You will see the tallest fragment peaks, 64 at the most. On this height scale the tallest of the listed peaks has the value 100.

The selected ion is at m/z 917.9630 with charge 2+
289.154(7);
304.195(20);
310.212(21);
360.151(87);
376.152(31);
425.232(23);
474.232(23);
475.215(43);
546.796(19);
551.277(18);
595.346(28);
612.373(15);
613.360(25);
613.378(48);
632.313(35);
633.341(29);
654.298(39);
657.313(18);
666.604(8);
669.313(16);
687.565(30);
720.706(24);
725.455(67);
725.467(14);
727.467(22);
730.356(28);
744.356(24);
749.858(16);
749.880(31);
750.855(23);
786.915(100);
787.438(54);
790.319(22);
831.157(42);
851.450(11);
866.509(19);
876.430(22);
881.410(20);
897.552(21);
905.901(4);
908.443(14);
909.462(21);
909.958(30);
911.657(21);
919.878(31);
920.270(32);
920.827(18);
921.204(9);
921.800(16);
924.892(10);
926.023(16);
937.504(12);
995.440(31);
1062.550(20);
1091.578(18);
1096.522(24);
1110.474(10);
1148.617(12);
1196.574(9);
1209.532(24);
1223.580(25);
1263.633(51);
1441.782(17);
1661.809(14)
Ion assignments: {"int PLV": 310.212, "b3": 360.151, "int PLVD": 425.232, "y5-NH3": 595.346, "y5": 612.373, "y11^2": 632.313, "b6-H2O": 669.313, "y6": 725.467, "b7": 744.356, "y14^2": 786.915, "y15-H2O^2": 851.450, "b8": 881.410, "parent-NH3^2": 909.462, "parent-NH3^2+i": 909.958, "y8-NH3": 937.504, "b9": 995.440, "y9": 1091.578, "b10": 1110.474, "y10": 1148.617, "b11": 1223.580, "y11": 1263.633}
Ranked matches:
- DFPLVDGHNDLPQVLR (99%)
Modified residues: none; Chemical formula: C82H127N23O25; Backbone bonds with an ion: 9 of 15; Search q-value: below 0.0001; Precursor neutral mass: 1833.911 Da; Order not fixed by the main ion series: D1-F2, L4-V5, P12-R16

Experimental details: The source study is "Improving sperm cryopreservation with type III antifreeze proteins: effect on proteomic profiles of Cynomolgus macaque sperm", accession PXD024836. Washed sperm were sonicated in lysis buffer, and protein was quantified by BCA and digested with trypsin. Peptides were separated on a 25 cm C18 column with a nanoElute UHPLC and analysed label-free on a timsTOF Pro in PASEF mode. Digest: trypsin. Measurements were performed with timsTOF Pro as the instrument.